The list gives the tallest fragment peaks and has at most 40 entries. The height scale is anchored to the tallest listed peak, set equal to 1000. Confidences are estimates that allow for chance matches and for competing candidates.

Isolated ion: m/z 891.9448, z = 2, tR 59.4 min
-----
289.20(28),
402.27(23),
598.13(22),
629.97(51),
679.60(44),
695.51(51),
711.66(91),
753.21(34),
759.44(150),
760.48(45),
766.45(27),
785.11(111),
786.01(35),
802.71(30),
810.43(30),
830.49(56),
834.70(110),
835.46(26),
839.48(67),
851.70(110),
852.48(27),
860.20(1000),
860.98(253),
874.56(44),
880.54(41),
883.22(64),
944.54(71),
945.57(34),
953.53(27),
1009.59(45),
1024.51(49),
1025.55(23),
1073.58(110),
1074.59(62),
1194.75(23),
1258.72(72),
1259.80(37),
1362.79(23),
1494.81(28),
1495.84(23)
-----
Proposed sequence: DVFYGKENAPM[Oxidation]IIGGR (confidence 0.99)
PTMs: oxidation on M11; Chemical formula: C79H123N21O24S; Calculated mass: 1781.8771 Da; Error: -1.1 ppm; Backbone bonds with an ion: 10 of 15; Source protein: Pyruvate:ferredoxin oxidoreductase (pfo, Q183B6); Species: Clostridioides difficile
What each peak is:
-----
289.20(28) [y3],
402.27(23) [y4],
598.13(22) [?],
629.97(51) [y12(2+)],
679.60(44) [?],
695.51(51) [?],
711.66(91) [y13(2+)],
753.21(34) [?],
759.44(150) [y7],
760.48(45) [y7 M+1],
766.45(27) [?],
785.11(111) [y14(2+)],
786.01(35) [?],
802.71(30) [?],
810.43(30) [?],
830.49(56) [y8],
834.70(110) [y15(2+)],
835.46(26) [?],
839.48(67) [b7],
851.70(110) [?],
852.48(27) [?],
860.20(1000) [?],
860.98(253) [?],
874.56(44) [?],
880.54(41) [?],
883.22(64) [?],
944.54(71) [y9],
945.57(34) [y9 M+1],
953.53(27) [b8],
1009.59(45) [?],
1024.51(49) [b9],
1025.55(23) [b9 M+1],
1073.58(110) [y10],
1074.59(62) [y10 M+1],
1194.75(23) [?],
1258.72(72) [y12],
1259.80(37) [y12 M+1],
1362.79(23) [?],
1494.81(28) [b13],
1495.84(23) [b13 M+1]
-----

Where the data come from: Sample from Clostridioides difficile 630. Sample details: strain: 630Δerm; material: cells; extract: cytosolic protein fraction; medium: brain heart infusion (BHI) complex medium; time: late exponential phase; internal standard: 15N-labelled cells grown on 15N-CDCM. The sample was digested using trypsin. Tandem mass spectra were obtained on LTQ Orbitrap Velos by means of CID fragmentation. Expect fragment mass errors of up to 0.5 m/z.